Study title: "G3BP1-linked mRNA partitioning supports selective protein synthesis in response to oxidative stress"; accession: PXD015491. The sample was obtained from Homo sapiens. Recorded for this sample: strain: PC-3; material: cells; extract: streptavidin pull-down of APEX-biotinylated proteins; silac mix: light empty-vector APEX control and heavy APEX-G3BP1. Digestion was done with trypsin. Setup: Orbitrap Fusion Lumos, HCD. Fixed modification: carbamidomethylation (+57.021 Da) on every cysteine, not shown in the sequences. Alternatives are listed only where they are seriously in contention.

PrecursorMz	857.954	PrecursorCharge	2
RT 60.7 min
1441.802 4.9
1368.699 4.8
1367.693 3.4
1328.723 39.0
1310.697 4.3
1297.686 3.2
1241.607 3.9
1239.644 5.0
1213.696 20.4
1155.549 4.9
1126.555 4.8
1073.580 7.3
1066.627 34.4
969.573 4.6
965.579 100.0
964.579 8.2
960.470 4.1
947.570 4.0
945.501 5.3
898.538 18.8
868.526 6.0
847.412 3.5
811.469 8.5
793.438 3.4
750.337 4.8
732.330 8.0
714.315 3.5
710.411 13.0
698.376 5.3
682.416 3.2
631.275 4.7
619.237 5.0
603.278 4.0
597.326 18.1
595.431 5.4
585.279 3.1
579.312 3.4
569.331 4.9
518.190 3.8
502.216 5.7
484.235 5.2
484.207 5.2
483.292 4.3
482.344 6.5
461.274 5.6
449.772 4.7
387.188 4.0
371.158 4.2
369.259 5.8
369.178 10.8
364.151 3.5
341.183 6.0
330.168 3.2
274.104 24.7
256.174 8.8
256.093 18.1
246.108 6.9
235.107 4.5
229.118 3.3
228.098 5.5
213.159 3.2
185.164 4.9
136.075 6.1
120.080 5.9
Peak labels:
256.174: y_2+
369.259: y_3+
482.344: y_4+
595.431: y_5+
868.526: y_8+
965.579: y_9+
483.292: y_9++
1066.627: y_10+
1213.696: y_11+
1328.723: y_12+
1441.802: y_13+
274.104: b_3+
387.188: b_4+
502.216: b_5+
750.337: b_7+
947.570: y_9-H2O+
256.093: b_3-H2O+
369.178: b_4-H2O+
484.207: b_5-H2O+
631.275: b_6-H2O+
246.108: a_3+
229.118: internal ID
330.168: internal TID
364.151: internal DFT
371.158: internal PGSE
597.326: internal PGSELL
120.080: immonium F
Suggested sequence: DGTIDFTPGSELLITK[Label:13C(6)15N(2)], 99%
PTMs: a heavy SILAC label on K16
Share of listed intensity explained: 64%
Backbone bonds with an ion: 10 of 15
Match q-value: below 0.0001
From protein: Unconventional myosin-Ic (MYO1C, O00159)
Protein's organism: Homo sapiens
Neutral mass: 1713.893 Da